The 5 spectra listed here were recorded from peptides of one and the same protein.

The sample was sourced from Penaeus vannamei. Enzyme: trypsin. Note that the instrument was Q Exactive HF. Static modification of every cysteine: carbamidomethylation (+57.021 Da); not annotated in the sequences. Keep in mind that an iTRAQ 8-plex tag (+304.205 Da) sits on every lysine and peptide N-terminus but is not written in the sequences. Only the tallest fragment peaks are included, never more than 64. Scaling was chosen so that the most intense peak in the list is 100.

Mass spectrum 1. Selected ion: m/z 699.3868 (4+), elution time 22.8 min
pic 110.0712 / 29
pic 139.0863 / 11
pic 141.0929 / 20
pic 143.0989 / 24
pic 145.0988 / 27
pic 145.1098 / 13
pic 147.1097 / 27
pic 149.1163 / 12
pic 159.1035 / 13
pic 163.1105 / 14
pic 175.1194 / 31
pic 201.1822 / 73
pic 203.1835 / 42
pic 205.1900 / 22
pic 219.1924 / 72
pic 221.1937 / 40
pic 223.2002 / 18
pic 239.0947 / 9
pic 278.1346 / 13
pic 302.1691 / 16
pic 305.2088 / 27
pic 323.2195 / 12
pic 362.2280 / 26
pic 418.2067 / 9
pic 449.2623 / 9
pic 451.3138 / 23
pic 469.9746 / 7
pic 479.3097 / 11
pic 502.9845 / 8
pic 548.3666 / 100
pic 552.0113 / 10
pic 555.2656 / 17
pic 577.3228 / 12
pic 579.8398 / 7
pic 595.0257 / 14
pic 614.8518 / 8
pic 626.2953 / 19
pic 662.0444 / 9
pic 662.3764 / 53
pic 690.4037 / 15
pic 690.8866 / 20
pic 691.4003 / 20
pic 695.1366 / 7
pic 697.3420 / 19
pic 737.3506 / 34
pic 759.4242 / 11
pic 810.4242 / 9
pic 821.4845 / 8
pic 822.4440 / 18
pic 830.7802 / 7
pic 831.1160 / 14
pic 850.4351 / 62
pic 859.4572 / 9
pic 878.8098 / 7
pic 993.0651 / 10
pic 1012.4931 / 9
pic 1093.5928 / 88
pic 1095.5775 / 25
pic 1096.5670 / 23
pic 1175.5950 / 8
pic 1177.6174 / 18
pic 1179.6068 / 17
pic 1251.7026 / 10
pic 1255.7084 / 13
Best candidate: KKHEAFESDLAAHQDR, high, 99%
Annotated peaks:
ion	m/z
imm. H	110.0712
y1	175.1194
y4(2+)	278.1346
y3	418.2067
b4(3+)	479.3097
b5(3+)	502.9845
b6(3+)	552.0113
y4	555.2656
b7(3+)	595.0257
y5	626.2953
b9(3+)	662.3764
precursor-NH3(4+)	695.1366
y6	697.3420
y7	810.4242
b9(2+)	993.0651
y9	1012.4931

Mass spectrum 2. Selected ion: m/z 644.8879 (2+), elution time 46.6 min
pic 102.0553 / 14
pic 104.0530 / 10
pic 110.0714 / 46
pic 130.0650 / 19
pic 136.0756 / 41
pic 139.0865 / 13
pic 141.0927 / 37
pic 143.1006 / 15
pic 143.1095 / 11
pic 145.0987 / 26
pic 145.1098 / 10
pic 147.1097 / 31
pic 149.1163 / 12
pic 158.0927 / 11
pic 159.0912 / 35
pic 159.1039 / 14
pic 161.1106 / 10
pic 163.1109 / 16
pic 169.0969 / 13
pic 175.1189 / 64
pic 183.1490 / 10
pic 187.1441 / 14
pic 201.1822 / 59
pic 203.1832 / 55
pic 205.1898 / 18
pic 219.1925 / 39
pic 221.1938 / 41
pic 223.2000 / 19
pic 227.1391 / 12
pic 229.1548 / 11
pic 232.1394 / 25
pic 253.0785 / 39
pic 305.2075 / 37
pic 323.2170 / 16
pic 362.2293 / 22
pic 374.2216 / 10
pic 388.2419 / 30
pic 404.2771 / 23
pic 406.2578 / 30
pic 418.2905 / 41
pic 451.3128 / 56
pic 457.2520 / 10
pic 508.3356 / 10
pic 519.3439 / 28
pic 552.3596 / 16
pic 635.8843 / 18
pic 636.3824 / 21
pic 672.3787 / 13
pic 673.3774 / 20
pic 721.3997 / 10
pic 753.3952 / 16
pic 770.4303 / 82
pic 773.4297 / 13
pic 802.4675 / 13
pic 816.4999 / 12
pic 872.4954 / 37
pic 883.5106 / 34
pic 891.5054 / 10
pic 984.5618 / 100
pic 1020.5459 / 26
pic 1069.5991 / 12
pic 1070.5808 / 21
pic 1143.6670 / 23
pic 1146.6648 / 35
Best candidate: TLPWLQAR, high, 99%
Annotated peaks:
ion	m/z
y1-NH3	158.0927
imm. W	159.0912
y1	175.1189
b1	406.2578
b2	519.3439
precursor-H2O(2+)	635.8843
precursor-NH3(2+)	636.3824
y5	673.3774
y6-NH3	753.3952
y6	770.4303
b4	802.4675
y7	883.5106

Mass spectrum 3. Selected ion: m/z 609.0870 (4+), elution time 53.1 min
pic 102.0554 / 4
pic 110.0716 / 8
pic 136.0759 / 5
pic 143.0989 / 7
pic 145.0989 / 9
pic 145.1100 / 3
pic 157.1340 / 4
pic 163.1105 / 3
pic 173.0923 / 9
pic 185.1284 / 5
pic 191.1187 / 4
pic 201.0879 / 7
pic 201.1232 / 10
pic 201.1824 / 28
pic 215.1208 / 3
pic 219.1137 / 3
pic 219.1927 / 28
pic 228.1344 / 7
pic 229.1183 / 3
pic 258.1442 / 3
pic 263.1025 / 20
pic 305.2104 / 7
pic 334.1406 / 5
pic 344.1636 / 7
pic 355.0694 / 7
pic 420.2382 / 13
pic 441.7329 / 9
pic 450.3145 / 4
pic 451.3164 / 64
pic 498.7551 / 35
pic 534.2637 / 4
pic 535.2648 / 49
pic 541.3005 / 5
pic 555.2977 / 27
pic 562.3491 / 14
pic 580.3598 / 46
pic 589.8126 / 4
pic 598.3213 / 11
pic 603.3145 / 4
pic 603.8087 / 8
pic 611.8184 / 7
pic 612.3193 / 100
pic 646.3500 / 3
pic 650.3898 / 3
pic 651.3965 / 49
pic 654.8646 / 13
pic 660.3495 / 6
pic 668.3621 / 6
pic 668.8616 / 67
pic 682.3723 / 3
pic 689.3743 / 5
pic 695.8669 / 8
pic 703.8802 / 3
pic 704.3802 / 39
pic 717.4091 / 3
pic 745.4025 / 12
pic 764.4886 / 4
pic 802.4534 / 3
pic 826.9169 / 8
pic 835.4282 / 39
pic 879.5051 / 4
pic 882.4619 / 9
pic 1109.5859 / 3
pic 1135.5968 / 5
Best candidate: DDPLHNLNLAFDIAEK, high, 99%
Annotated peaks:
ion	m/z
imm. E	102.0554
imm. H	110.0716
int LA-CO	157.1340
int AE-CO	173.0923
int LA	185.1284
int AF-CO	191.1187
int AE	201.0879
int DI-CO	201.1232
int AF	219.1137
int NL	228.1344
int DI	229.1183
int FD	263.1025
cleaved tag	305.2104
int AFD	334.1406
b1	420.2382
b5(2+)	441.7329
y1	451.3164
b6(2+)	498.7551
b2	535.2648
b7(2+)	555.2977
y2-H2O	562.3491
y2	580.3598
b8-H2O(2+)	603.3145
b8-NH3(2+)	603.8087
b8(2+)	612.3193
y3	651.3965
b9-NH3(2+)	660.3495
b9(2+)	668.8616
int PLHNLN	689.3743
b10-NH3(2+)	695.8669
b10(2+)	704.3802
a4	717.4091
b4	745.4025
b12-NH3(2+)	826.9169
b12(2+)	835.4282
y5	879.5051
b5	882.4619
b7	1109.5859

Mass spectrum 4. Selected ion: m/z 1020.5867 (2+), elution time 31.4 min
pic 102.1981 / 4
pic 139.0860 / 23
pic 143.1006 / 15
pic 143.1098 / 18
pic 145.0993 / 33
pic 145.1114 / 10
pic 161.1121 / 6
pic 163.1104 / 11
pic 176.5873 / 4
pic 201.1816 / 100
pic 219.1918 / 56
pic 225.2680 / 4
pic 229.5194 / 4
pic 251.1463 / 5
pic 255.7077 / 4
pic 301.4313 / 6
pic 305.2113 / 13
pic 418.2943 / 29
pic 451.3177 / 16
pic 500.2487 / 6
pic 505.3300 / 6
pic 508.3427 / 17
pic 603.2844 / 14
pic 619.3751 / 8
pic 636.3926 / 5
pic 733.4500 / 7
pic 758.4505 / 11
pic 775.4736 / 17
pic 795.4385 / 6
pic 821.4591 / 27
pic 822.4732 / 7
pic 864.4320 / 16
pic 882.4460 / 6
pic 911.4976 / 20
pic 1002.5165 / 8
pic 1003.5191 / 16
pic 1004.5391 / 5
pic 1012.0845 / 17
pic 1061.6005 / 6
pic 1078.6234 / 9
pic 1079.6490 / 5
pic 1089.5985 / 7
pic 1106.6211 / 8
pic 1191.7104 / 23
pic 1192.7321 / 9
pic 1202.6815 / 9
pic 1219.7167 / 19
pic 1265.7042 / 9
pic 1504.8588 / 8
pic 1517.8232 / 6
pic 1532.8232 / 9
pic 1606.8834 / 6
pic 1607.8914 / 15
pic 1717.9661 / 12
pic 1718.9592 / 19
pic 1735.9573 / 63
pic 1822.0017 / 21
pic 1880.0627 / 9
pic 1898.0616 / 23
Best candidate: LSNRPAYLPSEGK, high, 99%
Annotated peaks:
ion	m/z
cleaved tag	305.2113
b1	418.2943
y1	451.3177
b2	505.3300
y2	508.3427
b3	619.3751
b4-NH3	758.4505
b4	775.4736
b12(2+)	795.4385
y5	821.4591
precursor-NH3(2+)	1012.0845
b7-NH3	1089.5985
b7	1106.6211
a8	1191.7104
b8-NH3	1202.6815
b8	1219.7167
y9	1265.7042
y11-H2O	1517.8232
b11	1532.8232

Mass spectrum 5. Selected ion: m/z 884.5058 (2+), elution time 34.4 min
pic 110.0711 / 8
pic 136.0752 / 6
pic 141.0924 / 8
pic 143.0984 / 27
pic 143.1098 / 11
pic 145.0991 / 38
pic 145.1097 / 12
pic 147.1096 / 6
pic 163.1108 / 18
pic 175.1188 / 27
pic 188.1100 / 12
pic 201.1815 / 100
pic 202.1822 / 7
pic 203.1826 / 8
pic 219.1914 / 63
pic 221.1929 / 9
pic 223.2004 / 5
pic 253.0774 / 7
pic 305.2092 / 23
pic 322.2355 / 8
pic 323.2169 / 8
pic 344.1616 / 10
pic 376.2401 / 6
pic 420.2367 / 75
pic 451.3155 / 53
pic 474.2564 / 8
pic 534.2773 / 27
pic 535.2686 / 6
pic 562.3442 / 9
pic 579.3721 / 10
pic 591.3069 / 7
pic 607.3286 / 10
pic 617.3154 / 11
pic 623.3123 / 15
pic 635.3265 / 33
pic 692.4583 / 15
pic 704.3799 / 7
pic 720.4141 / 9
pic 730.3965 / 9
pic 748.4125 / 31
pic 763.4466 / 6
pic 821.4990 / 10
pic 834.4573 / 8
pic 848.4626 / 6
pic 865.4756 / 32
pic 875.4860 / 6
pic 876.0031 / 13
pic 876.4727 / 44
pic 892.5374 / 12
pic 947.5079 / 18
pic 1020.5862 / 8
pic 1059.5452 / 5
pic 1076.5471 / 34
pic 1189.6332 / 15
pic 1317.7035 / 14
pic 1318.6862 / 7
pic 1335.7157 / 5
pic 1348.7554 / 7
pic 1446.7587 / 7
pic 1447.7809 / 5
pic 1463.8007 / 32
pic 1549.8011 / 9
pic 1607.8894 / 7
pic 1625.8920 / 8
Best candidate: DNTLQAELQK, high, 99%
Annotated peaks:
ion	m/z
cleaved tag	305.2092
b1	420.2367
y1	451.3155
b2	534.2773
y2-NH3	562.3442
y2	579.3721
a3	607.3286
b3-H2O	617.3154
b3	635.3265
y3	692.4583
a4	720.4141
b4-H2O	730.3965
b4	748.4125
y4	821.4990
precursor-H2O(2+)	875.4860
precursor-NH3(2+)	876.0031
b5	876.4727
y5	892.5374
b6	947.5079
y6	1020.5862
b7	1076.5471
b8	1189.6332
b9	1317.7035
y9	1348.7554

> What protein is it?
Putative alpha-actinin, sarcomeric isoform X2 (C7M84_004825, A0A423TJG5).

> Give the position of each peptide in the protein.
DDPLHNLNLAFDIAEK (78-93), TLPWLQAR (172-179), LSNRPAYLPSEGK (226-238), KKHEAFESDLAAHQDR (314-329), DNTLQAELQK (494-503).

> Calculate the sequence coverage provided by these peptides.
Of 1081 residues, they cover 63 (6%).